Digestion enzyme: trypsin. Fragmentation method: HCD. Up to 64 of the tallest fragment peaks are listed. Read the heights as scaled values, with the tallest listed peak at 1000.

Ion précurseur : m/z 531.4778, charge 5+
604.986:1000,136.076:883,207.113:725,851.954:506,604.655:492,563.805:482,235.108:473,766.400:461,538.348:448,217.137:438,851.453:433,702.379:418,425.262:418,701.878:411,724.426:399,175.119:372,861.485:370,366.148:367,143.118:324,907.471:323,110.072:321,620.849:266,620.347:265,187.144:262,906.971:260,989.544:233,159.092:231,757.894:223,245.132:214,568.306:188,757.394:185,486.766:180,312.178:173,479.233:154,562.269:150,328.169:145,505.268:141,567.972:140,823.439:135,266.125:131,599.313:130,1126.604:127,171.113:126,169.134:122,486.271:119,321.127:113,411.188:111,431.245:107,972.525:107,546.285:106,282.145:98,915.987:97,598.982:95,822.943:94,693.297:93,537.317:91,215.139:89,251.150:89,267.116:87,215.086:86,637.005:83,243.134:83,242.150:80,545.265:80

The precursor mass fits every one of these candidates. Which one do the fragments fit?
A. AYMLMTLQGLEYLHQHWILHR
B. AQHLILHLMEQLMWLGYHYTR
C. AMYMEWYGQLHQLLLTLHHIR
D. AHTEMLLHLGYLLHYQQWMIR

Candidate A, AYMLMTLQGLEYLHQHWILHR.

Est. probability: 99%
Fragment assignments: 136.08 (imm. Y), 207.11 (a2), 851.95 (y13++ M+1), 563.81 (y8++), 235.11 (b2), 766.40 (y11++), 538.35 (y4), 217.14 (ML-CO internal), 851.45 (y13++), 702.38 (y10++ M+1), 425.26 (y3), 701.88 (y10++), 724.43 (y5), 175.12 (y1), 861.49 (y6), 366.15 (b3), 143.12 (GL-CO internal), 907.47 (y14-NH3++ M+1), 110.07 (imm. H), 620.85 (y9++ M+1), 620.35 (y9++), 187.14 (TL-CO internal), 906.97 (y14-NH3++), 989.54 (y7), 159.09 (imm. W), 757.89 (y11-NH3++), 245.13 (ML internal), 568.31 (y13+++ M+1), 757.39 (y11-H2O++), 486.77 (y7-NH3++), 312.18 (y2), 479.23 (b4), 567.97 (y13+++), 823.44 (y12++ M+1), 266.13 (HQ internal), 1126.60 (y8), 171.11 (GL internal), 431.25 (y6++), 972.53 (y7-NH3), 822.94 (y12++), 215.14 (TL internal), 251.15 (LH internal), 243.13 (LE internal), 242.15 (y5+++)